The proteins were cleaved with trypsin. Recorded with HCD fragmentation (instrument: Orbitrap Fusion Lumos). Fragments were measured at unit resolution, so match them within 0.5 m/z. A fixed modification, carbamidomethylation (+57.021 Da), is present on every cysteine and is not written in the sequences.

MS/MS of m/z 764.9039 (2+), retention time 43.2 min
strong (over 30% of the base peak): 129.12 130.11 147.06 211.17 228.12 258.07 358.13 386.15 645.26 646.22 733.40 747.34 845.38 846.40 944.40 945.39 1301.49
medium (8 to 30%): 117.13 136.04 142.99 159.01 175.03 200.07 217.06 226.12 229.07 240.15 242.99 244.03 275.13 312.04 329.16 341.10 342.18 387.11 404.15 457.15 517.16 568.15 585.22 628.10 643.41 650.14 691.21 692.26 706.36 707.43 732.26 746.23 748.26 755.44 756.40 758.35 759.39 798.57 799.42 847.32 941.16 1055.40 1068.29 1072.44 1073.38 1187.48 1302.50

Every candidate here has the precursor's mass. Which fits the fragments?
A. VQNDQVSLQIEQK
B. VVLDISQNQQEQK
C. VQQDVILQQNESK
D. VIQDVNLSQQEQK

The peptide is VQNDQVSLQIEQK (A).

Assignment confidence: 99%
Explained peaks:
845.38: y7
228.12: b2
944.40: y8
846.40: y7 M+1
1301.49: y11
645.26: y5
147.06: y1
386.15: y3-H2O
258.07: y2-NH3
945.39: y8 M+1
517.16: y4
457.15: b4
758.35: y6
404.15: y3
275.13: y2
1187.48: y10
1302.50: y11 M+1
568.15: b5-NH3
1072.44: y9
200.07: a2
585.22: b5
1073.38: y9 M+1
759.39: y6 M+1